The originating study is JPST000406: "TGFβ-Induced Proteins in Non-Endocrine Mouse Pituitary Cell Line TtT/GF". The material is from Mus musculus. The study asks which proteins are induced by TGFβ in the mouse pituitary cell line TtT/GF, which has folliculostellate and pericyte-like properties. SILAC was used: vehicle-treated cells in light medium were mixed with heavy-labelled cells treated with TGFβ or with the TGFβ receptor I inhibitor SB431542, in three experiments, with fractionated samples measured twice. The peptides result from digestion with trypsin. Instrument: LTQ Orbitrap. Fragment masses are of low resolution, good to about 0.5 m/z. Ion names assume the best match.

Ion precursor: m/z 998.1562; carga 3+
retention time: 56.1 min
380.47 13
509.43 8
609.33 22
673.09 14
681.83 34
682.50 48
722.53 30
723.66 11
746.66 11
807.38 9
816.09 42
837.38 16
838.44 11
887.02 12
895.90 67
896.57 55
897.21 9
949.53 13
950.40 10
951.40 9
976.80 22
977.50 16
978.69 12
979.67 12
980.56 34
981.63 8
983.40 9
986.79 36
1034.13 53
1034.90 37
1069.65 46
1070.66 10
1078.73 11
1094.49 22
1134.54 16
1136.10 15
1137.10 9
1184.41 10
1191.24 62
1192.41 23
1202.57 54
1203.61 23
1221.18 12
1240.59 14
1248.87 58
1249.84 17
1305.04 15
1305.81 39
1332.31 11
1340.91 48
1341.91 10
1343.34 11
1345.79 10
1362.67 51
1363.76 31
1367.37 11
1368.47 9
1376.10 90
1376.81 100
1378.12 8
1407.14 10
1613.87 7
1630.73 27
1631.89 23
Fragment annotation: 609.33 -> y7, 722.53 -> y8, 837.38 -> y9, 1094.49 -> y12, 1362.67 -> y15, 681.83 -> y15^2, 746.66 -> y16^2, 895.90 -> y19^2, 976.80 -> y20^2, 1034.13 -> y22^2, 1069.65 -> y23^2, 1134.54 -> y24^2, 1191.24 -> y25^2, 1248.87 -> y26^2, 1305.04 -> y27^2, 1340.91 -> y28^2, 1376.10 -> y29^2, 983.40 -> b10, 1202.57 -> b12, 1630.73 -> b16, 816.09 -> b16^2, 1078.73 -> b22^2, 1136.10 -> b23^2, 1221.18 -> b25^2, 1378.12 -> b29^2, 1407.14 -> b30^2, 887.02 -> y19-H2O^2, 1367.37 -> y29-H2O^2, 1613.87 -> b16-NH3, 723.66 -> y8 13C, 1203.61 -> b12 13C, 1363.76 -> y15 13C, 1631.89 -> b16 13C
Top hit: LQAALDNEAGGR(+6.02)PAMEPGNGSLDLGGDAAGR(+6.02) (confidence 0.99)
Chemical formula: C109[13C]12H198N40O46S
Precursor mass error: -1.3 ppm
Bond coverage: 20 of 30
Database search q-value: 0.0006
Source protein: Heterogeneous nuclear ribonucleoprotein U (Hnrnpu, Q8VEK3)
Location: 38-68
Taxon: Mus musculus
Precursor neutral mass: 2991.447 Da
Order not shown by the fragments: L1-Q2, P13-M15, P17-N19, G20-L22, G26-A29